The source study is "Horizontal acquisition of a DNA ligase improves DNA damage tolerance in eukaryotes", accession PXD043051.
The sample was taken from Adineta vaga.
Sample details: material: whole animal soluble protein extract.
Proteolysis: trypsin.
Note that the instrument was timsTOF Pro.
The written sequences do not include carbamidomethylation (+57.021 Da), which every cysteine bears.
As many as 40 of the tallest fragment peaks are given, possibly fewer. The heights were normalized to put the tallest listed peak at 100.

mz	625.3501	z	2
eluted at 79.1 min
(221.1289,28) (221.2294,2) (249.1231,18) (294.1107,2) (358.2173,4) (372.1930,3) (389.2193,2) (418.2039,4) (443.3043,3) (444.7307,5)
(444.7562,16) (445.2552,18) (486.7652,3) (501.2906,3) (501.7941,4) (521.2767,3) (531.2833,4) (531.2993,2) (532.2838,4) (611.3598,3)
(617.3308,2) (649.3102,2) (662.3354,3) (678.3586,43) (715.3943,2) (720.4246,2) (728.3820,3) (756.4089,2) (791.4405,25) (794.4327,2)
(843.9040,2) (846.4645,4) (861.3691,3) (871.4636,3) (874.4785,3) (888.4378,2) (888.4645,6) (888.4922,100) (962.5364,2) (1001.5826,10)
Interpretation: TFLPIFIQDR - confident, 99%
Elemental formula: C60H92N14O15
Precursor mass error: -0.8 ppm
Matched intensity: 77%
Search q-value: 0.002
Measured neutral mass: 1248.686 Da
Order not fixed by the main ion series: T1-F2, Q8-R10
Fragment assignments:
221.1289	a2
249.1231	b2
389.2193	internal-FIQ
418.2039	y3
444.7562	y7 2+
445.2552	y7 2+ isotope
501.2906	y8 2+
531.2833	y4
678.3586	y5
791.4405	y6
871.4636	y7-NH3
888.4922	y7
1001.5826	y8